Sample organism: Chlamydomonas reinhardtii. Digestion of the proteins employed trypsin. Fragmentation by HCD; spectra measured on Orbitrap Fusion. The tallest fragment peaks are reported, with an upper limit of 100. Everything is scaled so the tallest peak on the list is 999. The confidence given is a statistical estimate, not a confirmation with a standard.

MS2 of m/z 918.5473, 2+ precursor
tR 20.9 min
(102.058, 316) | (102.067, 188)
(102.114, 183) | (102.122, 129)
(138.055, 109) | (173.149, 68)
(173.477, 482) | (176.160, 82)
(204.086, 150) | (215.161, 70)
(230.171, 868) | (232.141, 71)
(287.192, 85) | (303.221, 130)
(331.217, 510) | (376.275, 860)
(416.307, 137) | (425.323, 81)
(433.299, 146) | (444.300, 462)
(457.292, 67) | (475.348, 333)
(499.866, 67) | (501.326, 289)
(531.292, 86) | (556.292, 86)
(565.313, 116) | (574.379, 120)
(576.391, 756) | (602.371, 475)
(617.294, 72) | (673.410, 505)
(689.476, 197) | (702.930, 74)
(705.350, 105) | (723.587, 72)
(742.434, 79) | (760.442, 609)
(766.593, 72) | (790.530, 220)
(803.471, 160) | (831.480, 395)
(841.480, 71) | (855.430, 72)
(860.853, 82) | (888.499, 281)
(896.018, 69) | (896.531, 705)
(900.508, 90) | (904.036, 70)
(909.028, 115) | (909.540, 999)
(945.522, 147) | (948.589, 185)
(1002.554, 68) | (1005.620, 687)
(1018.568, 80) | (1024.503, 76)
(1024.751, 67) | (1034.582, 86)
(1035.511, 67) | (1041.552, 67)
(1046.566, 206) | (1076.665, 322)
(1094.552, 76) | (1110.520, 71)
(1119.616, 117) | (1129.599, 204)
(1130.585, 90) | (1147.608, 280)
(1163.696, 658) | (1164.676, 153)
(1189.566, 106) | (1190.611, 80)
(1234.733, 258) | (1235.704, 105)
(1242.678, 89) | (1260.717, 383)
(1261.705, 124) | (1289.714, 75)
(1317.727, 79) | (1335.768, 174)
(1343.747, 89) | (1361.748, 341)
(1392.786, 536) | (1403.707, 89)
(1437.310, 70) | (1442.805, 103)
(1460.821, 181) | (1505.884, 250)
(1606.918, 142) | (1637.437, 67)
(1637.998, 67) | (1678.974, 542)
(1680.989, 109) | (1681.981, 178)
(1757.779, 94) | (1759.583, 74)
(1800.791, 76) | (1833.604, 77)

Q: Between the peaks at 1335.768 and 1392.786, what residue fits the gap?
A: The match is glycine (G): gap 57.018, residue mass 57.021.

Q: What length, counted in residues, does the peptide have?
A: The peptide has 15 residues.

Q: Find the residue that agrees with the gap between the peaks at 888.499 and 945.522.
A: The gap is 57.023, which matches glycine (G), residue mass 57.021.

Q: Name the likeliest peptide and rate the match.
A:
1. (tmt)-TLGTASAGGTTITVK(tmt): 99%

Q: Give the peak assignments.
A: 230.171: tag ion | 303.221: a1 | 331.217: b1 | 376.275: y1 | 416.307: a2 | 444.300: b2 | 475.348: y2 | 501.326: b3 | 574.379: a4 | 576.391: y3 | 602.371: b4 | 673.410: b5 | 689.476: y4 | 742.434: b6-H2O | 760.442: b6 | 790.530: y5 | 831.480: b7 | 888.499: b8 | 909.540: parent-H2O 2+ | 945.522: b9 | 948.589: y7 | 1005.620: y8 | 1046.566: b10 | 1076.665: y9 | 1119.616: a11 | 1129.599: b11-H2O | 1147.608: b11 | 1163.696: y10 | 1234.733: y11 | 1242.678: b12-H2O | 1260.717: b12 | 1335.768: y12 | 1343.747: b13-H2O | 1361.748: b13 | 1392.786: y13 | 1442.805: b14-H2O | 1460.821: b14 | 1505.884: y14

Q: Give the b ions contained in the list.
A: b1, b2, b3, b4, b5, b6, b7, b8, b9, b10, b11, b12, b13 and b14.